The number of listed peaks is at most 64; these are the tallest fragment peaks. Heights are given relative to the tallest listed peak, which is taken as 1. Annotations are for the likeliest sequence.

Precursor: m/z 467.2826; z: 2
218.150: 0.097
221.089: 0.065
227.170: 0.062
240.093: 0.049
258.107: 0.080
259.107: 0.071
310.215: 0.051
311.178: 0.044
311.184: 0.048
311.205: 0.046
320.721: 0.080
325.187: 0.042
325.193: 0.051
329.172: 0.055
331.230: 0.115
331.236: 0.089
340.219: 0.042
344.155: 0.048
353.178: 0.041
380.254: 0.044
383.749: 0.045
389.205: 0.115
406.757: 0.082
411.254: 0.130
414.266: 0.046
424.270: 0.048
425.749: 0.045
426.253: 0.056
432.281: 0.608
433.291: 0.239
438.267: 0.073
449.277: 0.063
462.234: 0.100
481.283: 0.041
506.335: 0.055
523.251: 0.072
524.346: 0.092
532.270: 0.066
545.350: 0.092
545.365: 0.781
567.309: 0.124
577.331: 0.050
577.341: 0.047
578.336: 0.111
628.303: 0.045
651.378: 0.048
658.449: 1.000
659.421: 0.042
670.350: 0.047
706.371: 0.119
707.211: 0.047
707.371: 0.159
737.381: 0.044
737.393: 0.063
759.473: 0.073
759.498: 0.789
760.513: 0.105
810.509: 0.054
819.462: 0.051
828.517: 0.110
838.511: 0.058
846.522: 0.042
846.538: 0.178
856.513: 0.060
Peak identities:
218.150: y2
331.236: y3
432.281: y4
545.365: y5
658.449: y6
759.498: y7
380.254: y7²⁺
846.522: y8
389.205: b4
414.266: y4-H2O
320.721: y6-H2O²⁺
828.517: y8-H2O
258.107: b3-H2O
Putative peptide: SSTLITLAK
Estimated probability: 0.99
Calculated mass: 932.5542 Da
Error: -3.9 ppm
Share of listed intensity explained: 52%
Cleavages seen: 7 of 8
Protein: Transcription regulator AsnC/Lrp ligand binding domain-containing protein (NEF87_005023, A0ABY6HZC5)
Protein's organism: Candidatus Lokiarchaeum
Observed mass: 932.551 Da
Order taken from the database: A8-K9

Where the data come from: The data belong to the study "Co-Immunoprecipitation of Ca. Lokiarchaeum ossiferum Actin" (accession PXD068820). Taxon: Candidatus Lokiarchaeum ossiferum. Sample details: material: formaldehyde-crosslinked cell lysate; treatment: IgG beads (control); extract: immunoprecipitation, on-bead digest. Enzymatic digestion was performed using trypsin. These spectra were measured on timsTOF HT.